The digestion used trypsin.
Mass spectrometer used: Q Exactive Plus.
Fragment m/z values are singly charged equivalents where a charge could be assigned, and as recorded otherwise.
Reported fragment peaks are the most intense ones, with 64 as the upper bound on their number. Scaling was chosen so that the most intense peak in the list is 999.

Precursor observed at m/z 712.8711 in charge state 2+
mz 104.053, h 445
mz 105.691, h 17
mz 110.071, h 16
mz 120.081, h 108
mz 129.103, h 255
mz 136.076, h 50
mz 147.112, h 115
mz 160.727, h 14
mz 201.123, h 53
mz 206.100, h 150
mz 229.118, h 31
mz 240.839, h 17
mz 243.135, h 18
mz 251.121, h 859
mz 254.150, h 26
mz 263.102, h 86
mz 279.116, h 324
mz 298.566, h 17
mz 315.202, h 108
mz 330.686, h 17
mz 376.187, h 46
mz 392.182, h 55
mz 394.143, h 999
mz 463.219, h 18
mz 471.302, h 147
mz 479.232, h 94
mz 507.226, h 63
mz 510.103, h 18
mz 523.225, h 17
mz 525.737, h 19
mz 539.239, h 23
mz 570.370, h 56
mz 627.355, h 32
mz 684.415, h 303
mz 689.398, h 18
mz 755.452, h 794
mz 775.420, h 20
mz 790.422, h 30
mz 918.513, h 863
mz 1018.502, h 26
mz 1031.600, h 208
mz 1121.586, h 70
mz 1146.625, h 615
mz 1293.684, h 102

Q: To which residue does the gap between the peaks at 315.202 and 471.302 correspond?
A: The step is 156.100; arginine (R) has residue mass 156.101 and matches it.

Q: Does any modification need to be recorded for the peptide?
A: No, none.

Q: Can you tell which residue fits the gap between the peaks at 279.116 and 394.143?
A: Taking the difference yields 115.027, in agreement with aspartate (D), residue mass 115.027.

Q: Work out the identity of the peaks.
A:
b3	394.143
y8	918.513
a2	251.121
y7	755.452
y10	1146.625
immonium M	104.053
b2	279.116
y6	684.415
y1-H2O	129.103
y9	1031.600
y4	471.302
y1	147.112
y3	315.202
immonium F	120.081
y11	1293.684
a4	479.232
int(FD)	263.102
b4	507.226
y5	570.370
int(DLY)	392.182
y2-NH3	201.123
immonium Y	136.076
int(FDL)	376.187
int(DL)	229.118
int(DLYA)	463.219

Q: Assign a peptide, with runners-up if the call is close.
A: MFDLYANVRPAK - 99%

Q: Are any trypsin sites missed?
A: None.

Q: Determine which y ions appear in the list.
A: y1, y3, y4, y5, y6, y7, y8, y9, y10 and y11.